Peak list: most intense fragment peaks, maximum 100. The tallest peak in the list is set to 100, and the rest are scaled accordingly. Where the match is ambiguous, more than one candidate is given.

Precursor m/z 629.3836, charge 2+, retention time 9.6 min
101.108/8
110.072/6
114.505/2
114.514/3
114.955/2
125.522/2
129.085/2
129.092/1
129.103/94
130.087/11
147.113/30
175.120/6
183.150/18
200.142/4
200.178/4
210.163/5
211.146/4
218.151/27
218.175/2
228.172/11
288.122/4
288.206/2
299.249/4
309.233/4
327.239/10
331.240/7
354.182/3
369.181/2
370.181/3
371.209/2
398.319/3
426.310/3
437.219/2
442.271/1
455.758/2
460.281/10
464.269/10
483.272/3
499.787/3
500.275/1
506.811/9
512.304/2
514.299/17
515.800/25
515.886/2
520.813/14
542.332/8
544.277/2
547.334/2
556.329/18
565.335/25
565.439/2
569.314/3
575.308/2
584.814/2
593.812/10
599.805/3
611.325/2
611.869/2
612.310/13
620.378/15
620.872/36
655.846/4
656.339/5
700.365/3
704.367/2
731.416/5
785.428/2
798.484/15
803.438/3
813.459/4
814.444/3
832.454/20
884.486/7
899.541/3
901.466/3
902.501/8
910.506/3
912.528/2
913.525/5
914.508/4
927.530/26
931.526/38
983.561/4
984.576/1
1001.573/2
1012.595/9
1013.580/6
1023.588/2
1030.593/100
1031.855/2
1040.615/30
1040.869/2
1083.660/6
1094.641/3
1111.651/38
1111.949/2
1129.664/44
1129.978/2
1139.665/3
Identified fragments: y1 +K at 147.113; y2 +A at 218.151; y4 +EI at 460.281; y5 +D at 575.308; y7 +TR at 832.454; y8 +V at 931.526; y9 +V at 1030.593; y9^2 at 515.800; y10 +V at 1129.664; y10^2 at 565.335; b2 +KV at 228.172; b3 +V at 327.239; b4 +V at 426.310; b7 +TRD at 798.484; b8 +E at 927.530; b8^2 at 464.269; b9 +I at 1040.615; b9^2 at 520.813; b10 +A at 1111.651; b10^2 at 556.329; y1-H2O at 129.103; y1-NH3 at 130.087; y2-H2O at 200.142; y4-H2O at 442.271; y7-H2O at 814.444; b2-H2O at 210.163; b2-NH3 at 211.146; b3-H2O at 309.233; b8-NH3 at 910.506; b8-NH3^2 at 455.758; b9-NH3 at 1023.588; a1 at 101.108; a2 at 200.178; a3 at 299.249; a8 at 899.541; a10 at 1083.660; parent-H2O^2 at 620.378; parent-NH3^2 at 620.872
Top hit: KVVVTRDEIAK
Assignment confidence: 0.99
Molecular formula: C55H100N16O17
Calculated mass: 1256.7452 Da
Share of listed intensity explained: 74%
Bond coverage: 9 of 10
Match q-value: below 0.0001
Measured neutral mass: 1256.753 Da
Order not shown by the fragments: T5-R6

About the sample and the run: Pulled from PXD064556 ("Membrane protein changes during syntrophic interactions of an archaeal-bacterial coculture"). The study's record names Nitratidesulfovibrio vulgaris str. Hildenborough and Methanococcus maripaludis S2. The sample: material: whole cells; medium: CCMA medium, anaerobic, 37 °C; time: stationary phase. The digest was prepared with trypsin. The instrument in this experiment was Orbitrap Exploris 480; ions were fragmented by HCD.